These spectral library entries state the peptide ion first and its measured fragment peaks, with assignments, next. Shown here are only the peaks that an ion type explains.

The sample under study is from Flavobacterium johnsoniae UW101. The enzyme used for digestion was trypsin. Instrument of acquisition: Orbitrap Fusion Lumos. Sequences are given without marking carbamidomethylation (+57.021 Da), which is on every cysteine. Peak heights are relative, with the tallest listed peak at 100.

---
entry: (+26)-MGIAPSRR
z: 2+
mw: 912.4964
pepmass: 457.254
ions:
- [104.052, 5, "imm M"]
- [112.086, 8, "imm R-NH3"]
- [130.068, 19, "a1"]
- [143.117, 49, "internal GI-CO"]
- [157.108, 5, "y1-H2O"]
- [171.112, 14, "internal GI"]
- [175.118, 64, "y1"]
- [187.089, 18, "a2"]
- [215.084, 100, "b2"]
- [249.643, 5, "y4-NH3++"]
- [258.155, 15, "y4++"]
- [293.674, 11, "y5++"]
- [300.173, 23, "a3"]
- [328.168, 38, "b3"]
- [341.192, 6, "internal PSR"]
- [350.215, 6, "y6++"]
- [378.726, 13, "y7++"]
- [399.205, 5, "b4"]
- [412.231, 4, "internal APSR"]
- [448.247, 6, "precursor-H2O++"]
- [497.292, 5, "y4-H2O"]
- [498.276, 43, "y4-NH3"]
- [515.303, 37, "y4"]
- [569.313, 30, "y5-NH3"]
- [586.339, 20, "y5"]
- [682.395, 7, "y6-NH3"]
- [699.420, 4, "y6"]
- [739.415, 10, "y7-NH3"]
- [756.446, 6, "y7"]
Posterior probability: 90%